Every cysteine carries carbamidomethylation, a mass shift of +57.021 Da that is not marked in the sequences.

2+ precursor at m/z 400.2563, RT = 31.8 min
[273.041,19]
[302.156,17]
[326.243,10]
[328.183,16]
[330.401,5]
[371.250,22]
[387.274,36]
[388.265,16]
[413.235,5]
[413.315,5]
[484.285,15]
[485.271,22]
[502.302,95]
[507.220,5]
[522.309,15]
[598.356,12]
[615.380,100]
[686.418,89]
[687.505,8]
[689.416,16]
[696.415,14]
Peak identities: y3 = 387.274 | y4 = 502.302 | y5 = 615.380 | y6 = 686.418 | b4 = 413.235 | y4-H2O = 484.285 | y4-NH3 = 485.271 | y5-NH3 = 598.356
Assignment: IAIDVIR
Chance of being right: 99%
Modified residues: none
Theoretical neutral mass: 798.4963 Da
Residues whose order the peaks leave open: V5-R7

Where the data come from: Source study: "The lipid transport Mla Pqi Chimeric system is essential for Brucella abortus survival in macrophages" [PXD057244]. The sample under study is from Brucella abortus. Conditions of this sample: material: cell lysate; extract: Strep-tag affinity pull-down of MpcA (MagStrep XT beads). Proteins were cut into peptides with trypsin. The data come from timsTOF Pro.